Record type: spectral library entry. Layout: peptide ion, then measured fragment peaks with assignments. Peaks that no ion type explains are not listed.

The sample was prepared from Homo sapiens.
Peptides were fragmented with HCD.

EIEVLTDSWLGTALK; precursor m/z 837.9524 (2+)
129.103	30	y1-H2O
143.118	20	internal LG-CO
147.113	12	y1
171.113	11	internal LG
201.124	12	internal EV-CO
215.139	74	a2
225.123	30	b2-H2O
229.118	25	internal EV
243.133	38	b2
260.197	21	y2
331.234	11	y3
354.167	51	b3-H2O
372.176	75	b3
453.235	38	b4-H2O
471.244	36	b4
489.304	43	y5
875.505	28	y8
990.517	40	y9
1091.577	100	y10
1204.655	82	y11
1303.713	24	y12
1432.775	21	y13
Match probability: 99%

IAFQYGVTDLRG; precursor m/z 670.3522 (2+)
101.071	14	Imm-Q
120.081	100	Imm-F
136.075	6	Imm-Y
157.133	25	a2
185.128	38	b2
191.118	10	internal AF-CO
215.113	9	y2-NH3
219.112	8	internal AF
232.140	5	y2
264.134	4	internal QY-CO
276.134	32	internal FQ
292.129	3	internal QY
328.198	6	y3-NH3
332.196	8	b3
345.224	95	y3
347.171	9	internal AFQ
460.251	8	b4
495.753	6	y9-H2O²⁺
544.271	4	y5-NH3
561.298	19	y5
660.366	10	y6
717.388	64	y7
863.426	4	b8-NH3
880.452	84	b8
991.483	19	y9-NH3
1008.508	25	y9
1155.577	17	y10
1226.613	11	y11
Match probability: 99%

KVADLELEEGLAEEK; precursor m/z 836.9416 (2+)
129.103	100	y1-H2O
147.114	16	y1
228.171	17	b2
276.156	58	y2
414.236	24	b4
476.237	43	y4
646.345	38	y6
656.358	18	b6
769.442	17	b7
827.915	80	precursor-H2O²⁺
1017.510	46	y9
1027.527	18	b9
1146.562	77	y10
1197.620	19	b11
1259.651	50	y11
1397.732	16	b13
1398.724	24	b13 iso1
1445.715	69	y13
1544.800	20	y14
Match probability: 99%